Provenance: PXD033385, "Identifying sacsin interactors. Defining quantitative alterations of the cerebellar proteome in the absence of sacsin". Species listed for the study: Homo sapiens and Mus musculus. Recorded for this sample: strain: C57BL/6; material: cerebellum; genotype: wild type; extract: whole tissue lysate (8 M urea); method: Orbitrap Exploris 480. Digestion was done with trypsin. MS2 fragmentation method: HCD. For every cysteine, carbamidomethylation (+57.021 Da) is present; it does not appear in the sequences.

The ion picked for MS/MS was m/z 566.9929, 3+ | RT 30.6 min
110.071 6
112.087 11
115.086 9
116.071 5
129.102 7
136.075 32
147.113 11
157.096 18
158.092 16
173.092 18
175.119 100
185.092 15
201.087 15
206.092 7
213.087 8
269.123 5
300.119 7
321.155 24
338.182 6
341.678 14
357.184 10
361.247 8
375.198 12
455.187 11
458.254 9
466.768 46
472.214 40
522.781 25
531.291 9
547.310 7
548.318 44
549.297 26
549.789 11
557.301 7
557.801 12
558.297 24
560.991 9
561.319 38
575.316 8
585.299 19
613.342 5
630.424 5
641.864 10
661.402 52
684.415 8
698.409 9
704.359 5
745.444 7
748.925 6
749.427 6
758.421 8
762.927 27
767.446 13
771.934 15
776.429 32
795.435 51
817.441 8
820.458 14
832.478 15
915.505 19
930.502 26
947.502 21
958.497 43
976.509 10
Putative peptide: RTVQQLRLEASIER (secure, 99%)
PTMs: none | Monoisotopic mass: 1697.9537 Da | Precursor mass error: +1.9 ppm | Backbone bonds with an ion: 8 of 13 | Order taken from the database: T2-Q5, L6-R7, A10-S11
Annotated peaks: y1 (175.119); y5 (575.316); y6 (704.359); y7 (817.441); y13++ (771.934); b5 (613.342); b11++ (641.864); b12++ (698.409); b13++ (762.927); y1-NH3 (158.092); y5-H2O (557.301); parent-H2O+++ (560.991); parent-NH3+++ (561.319); immonium R-NH3 (112.087)